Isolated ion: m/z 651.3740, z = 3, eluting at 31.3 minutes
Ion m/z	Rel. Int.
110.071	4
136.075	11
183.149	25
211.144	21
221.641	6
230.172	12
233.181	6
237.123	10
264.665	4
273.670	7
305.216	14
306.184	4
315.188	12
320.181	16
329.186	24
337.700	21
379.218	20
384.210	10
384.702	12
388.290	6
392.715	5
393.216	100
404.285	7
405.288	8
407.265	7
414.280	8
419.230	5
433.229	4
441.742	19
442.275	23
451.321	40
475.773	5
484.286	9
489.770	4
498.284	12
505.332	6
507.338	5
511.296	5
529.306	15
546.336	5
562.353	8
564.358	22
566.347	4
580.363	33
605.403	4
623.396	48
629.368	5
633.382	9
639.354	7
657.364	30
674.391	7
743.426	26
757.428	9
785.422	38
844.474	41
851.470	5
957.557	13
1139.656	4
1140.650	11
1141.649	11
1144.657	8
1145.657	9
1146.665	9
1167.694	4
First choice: (+304.21)-HSQQPLITYEK(+304.21) - 99%
Elemental formula: C76[13C]14H144N18[15N]4O25
Precursor mass error: -1.1 ppm
Cleavages seen: 10 of 10
Order not fixed by the main ion series: none
Peak assignments:
* 110.071 = immonium H
* 136.075 = immonium Y
* 183.149 = internal-PL-CO
* 211.144 = internal-PL
* 221.641 = b(1)++
* 305.216 = intact tag
* 320.181 = b(3)-H2O++
* 329.186 = b(3)++
* 384.210 = b(4)-H2O++
* 384.702 = b(4)-NH3++
* 393.216 = b(4)++
* 414.280 = a(1)
* 433.229 = b(5)-NH3++
* 441.742 = b(5)++
* 442.275 = b(1)
* 451.321 = y(1)
* 489.770 = b(6)-NH3++
* 498.284 = b(6)++
* 511.296 = b(2)-H2O
* 529.306 = b(2)
* 562.353 = y(2)-H2O
* 580.363 = y(2)
* 629.368 = a(3)
* 639.354 = b(3)-H2O
* 657.364 = b(3)
* 743.426 = y(3)
* 757.428 = a(4)
* 785.422 = b(4)
* 844.474 = y(4)
* 957.557 = y(5)
* 1167.694 = y(7)

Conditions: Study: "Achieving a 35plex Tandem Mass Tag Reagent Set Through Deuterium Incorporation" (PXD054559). Origin (species): Homo sapiens. Conditions of this sample: material: cells. The protein sample was treated with trypsin for digestion. The technique used to fragment the peptides was HCD.